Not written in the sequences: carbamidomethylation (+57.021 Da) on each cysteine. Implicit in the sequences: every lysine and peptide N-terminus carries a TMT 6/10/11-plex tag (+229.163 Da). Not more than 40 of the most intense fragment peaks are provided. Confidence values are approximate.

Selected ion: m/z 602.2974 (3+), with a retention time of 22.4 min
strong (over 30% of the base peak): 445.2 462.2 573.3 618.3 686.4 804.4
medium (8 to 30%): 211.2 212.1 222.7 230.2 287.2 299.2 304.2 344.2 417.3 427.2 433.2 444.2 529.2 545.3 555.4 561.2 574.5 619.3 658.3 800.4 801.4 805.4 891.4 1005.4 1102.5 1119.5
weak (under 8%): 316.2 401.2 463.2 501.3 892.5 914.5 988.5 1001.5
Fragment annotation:
y2 304.2
y3 433.2
y4 561.2
y5 618.3
y6 804.4
y7 891.4
y8 1005.4
y9 1119.5
b1 344.2
b2 445.2
b3 573.3
b4 686.4
b5 800.4
b6 914.5
b7 1001.5
b7^2 501.3
y8-NH3 988.5
y9-NH3 1102.5
b2-H2O 427.2
b3-H2O 555.4
a1 316.2
a2 417.3
a3 545.3
b3^2 or y2-NH3 287.2
b3 13C 574.5
y5 13C 619.3
b5 13C 801.4
y6 13C 805.4
y7 13C 892.5
Top candidate: NTQINNSWGQEER
Match probability: 0.99
Other contenders: none close
Modified residues: only the fixed ones | Chemical formula: C72[13C]4H118N23[15N]O27 | Theoretical neutral mass: 1803.8703 Da | Share of listed intensity explained: 82% | Backbone bonds with an ion: 11 of 12 | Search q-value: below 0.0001 | Measured neutral mass: 1803.870 Da | Order not fixed by the main ion series: E12-R13

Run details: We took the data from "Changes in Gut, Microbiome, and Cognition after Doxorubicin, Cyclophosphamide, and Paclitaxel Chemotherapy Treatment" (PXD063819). The material is from Mus musculus. The digesting enzyme was trypsin. Spectra were acquired on Orbitrap Eclipse. Fragment masses are of low resolution, good to about 0.5 m/z.